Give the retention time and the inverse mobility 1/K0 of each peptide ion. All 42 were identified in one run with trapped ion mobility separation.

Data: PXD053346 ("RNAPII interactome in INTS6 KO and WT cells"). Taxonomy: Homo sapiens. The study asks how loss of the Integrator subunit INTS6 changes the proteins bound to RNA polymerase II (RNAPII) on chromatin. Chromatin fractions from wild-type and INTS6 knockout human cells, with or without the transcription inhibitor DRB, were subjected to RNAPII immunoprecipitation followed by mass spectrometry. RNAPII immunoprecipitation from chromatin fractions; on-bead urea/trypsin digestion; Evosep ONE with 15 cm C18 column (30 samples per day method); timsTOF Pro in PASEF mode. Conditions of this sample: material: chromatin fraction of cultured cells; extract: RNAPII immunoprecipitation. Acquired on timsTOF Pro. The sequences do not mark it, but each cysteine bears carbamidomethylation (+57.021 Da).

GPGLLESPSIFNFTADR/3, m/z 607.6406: 40.6 min, 1/K0 0.801
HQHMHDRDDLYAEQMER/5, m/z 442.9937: 10.9 min, 1/K0 0.781
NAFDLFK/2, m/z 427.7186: 30.4 min, 1/K0 0.748
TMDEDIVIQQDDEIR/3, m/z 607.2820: 25.3 min, 1/K0 0.834
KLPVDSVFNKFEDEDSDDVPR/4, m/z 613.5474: 28.6 min, 1/K0 0.860
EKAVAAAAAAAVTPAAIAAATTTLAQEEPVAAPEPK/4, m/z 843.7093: 40.1 min, 1/K0 1.025
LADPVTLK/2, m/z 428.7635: 19.0 min, 1/K0 0.790
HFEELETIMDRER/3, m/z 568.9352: 25.0 min, 1/K0 0.842
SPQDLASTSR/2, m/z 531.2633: 9.9 min, 1/K0 0.816
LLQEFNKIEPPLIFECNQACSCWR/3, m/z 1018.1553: 38.3 min, 1/K0 1.010
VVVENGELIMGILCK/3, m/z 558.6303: 39.3 min, 1/K0 0.835
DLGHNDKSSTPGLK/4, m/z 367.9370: 8.6 min, 1/K0 0.717
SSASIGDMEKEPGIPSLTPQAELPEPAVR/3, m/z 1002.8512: 31.8 min, 1/K0 1.017
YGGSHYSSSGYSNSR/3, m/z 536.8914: 8.0 min, 1/K0 0.769
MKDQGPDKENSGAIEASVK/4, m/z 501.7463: 10.8 min, 1/K0 0.751
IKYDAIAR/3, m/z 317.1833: 12.6 min, 1/K0 0.694
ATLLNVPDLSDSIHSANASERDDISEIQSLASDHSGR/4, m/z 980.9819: 35.2 min, 1/K0 1.006
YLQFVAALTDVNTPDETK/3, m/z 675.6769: 38.0 min, 1/K0 0.937
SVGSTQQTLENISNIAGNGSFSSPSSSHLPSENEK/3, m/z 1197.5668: 30.1 min, 1/K0 1.109
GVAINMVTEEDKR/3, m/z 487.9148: 17.8 min, 1/K0 0.759
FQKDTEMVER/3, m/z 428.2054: 10.3 min, 1/K0 0.752
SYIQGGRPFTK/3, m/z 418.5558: 14.0 min, 1/K0 0.775
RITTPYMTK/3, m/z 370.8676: 13.0 min, 1/K0 0.726
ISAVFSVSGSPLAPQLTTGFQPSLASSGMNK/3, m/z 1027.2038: 41.5 min, 1/K0 1.008
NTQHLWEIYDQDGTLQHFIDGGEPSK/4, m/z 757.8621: 34.2 min, 1/K0 0.909
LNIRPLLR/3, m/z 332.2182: 22.5 min, 1/K0 0.706
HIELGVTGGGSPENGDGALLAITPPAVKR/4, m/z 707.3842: 29.9 min, 1/K0 0.980
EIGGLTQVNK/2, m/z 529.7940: 15.6 min, 1/K0 0.835
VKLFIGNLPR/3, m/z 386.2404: 26.6 min, 1/K0 0.718
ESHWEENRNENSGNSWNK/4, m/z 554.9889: 10.5 min, 1/K0 0.790
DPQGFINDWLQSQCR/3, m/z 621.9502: 40.4 min, 1/K0 0.820
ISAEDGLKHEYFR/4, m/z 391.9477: 17.9 min, 1/K0 0.740
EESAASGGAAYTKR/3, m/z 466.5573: 7.0 min, 1/K0 0.803
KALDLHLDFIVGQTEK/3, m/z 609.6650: 30.7 min, 1/K0 0.836
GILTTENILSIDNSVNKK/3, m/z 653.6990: 30.1 min, 1/K0 0.905
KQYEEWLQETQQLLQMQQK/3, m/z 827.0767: 36.9 min, 1/K0 0.918
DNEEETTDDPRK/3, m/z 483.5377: 5.7 min, 1/K0 0.747
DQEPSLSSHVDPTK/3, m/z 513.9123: 13.9 min, 1/K0 0.815
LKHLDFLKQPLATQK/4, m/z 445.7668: 19.8 min, 1/K0 0.782
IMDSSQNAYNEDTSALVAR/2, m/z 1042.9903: 22.4 min, 1/K0 1.133
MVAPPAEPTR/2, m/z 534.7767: 13.9 min, 1/K0 0.822
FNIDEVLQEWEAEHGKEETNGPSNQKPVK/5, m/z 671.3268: 33.4 min, 1/K0 0.872